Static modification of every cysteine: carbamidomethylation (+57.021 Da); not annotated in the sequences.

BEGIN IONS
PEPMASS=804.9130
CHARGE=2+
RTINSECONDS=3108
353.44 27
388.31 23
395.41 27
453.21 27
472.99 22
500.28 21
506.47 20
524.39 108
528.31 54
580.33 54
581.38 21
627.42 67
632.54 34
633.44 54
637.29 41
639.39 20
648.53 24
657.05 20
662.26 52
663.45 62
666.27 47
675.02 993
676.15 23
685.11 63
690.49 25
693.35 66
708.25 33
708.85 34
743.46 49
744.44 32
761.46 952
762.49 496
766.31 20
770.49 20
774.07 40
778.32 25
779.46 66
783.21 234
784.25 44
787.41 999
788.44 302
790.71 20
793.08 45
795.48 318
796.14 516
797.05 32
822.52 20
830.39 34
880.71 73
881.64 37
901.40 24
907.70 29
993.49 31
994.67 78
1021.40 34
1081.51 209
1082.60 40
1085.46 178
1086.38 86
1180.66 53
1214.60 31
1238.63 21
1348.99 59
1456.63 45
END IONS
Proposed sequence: MEPAVSSQAAIEELK(+6.02) (99%)
Calculated monoisotopic mass: 1607.8172 Da
Intensity explained: 36%
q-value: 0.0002
Observed mass: 1607.811 Da
Annotated peaks:
y3: 395.41
y4: 524.39
y5: 637.29
y7: 779.46
y9: 994.67
y10: 1081.51
y11: 1180.66
y13++: 675.02
b5: 528.31
b8: 830.39
b9: 901.40
b11: 1085.46
b12: 1214.60
b14: 1456.63
y4-H2O: 506.47
y6-H2O: 690.49
a5: 500.28
precursor-H2O++: 796.14
y10 13C: 1082.60
b11 13C: 1086.38

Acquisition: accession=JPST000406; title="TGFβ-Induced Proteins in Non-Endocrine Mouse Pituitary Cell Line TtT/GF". Derived from Mus musculus. Experimental condition: strain: TtT/GF; material: cultured cells; silac mix: vehicle (light) and TGFβ (heavy); fraction: fraction 2. Proteolysis: trypsin. Data were collected on LTQ Orbitrap. The fragment scans are low resolution (about ±0.5 m/z).